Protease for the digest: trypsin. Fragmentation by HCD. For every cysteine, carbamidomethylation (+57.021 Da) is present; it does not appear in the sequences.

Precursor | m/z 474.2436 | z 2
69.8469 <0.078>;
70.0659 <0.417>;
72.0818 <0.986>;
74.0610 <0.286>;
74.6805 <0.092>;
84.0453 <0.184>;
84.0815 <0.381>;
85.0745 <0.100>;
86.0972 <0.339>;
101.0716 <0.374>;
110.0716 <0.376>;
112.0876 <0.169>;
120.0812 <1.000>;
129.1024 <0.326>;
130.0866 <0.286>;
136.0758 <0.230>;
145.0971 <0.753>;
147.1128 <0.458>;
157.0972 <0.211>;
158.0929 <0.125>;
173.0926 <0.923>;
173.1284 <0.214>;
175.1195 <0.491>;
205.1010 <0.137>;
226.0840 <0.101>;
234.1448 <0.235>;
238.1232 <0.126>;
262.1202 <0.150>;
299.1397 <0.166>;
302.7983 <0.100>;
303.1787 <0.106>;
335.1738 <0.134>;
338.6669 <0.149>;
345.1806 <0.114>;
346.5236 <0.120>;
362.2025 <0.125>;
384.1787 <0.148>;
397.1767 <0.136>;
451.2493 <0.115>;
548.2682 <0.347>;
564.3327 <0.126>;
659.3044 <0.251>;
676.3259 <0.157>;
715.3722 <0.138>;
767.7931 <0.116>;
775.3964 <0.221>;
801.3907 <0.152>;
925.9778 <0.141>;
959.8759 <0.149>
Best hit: TAVQDAQSK (confident, 99%)
Chemical formula: C38H66N12O16 | Monoisotopic mass: 946.4720 Da | Explained intensity: 51%
Ion assignments: 72.0818 = immonium V | 74.0610 = a1 | 84.0453 = immonium Q-17 | 84.0815 = immonium K-17 | 101.0716 = immonium Q | 129.1024 = y1-18 | 130.0866 = y1-17 | 145.0971 = a2 | 147.1128 = y1 | 173.0926 = b2 | 234.1448 = y2 | 338.6669 = y6^2 | 345.1806 = y3-17 | 362.2025 = y3 | 548.2682 = y5 | 659.3044 = y6-17 | 676.3259 = y6 | 775.3964 = y7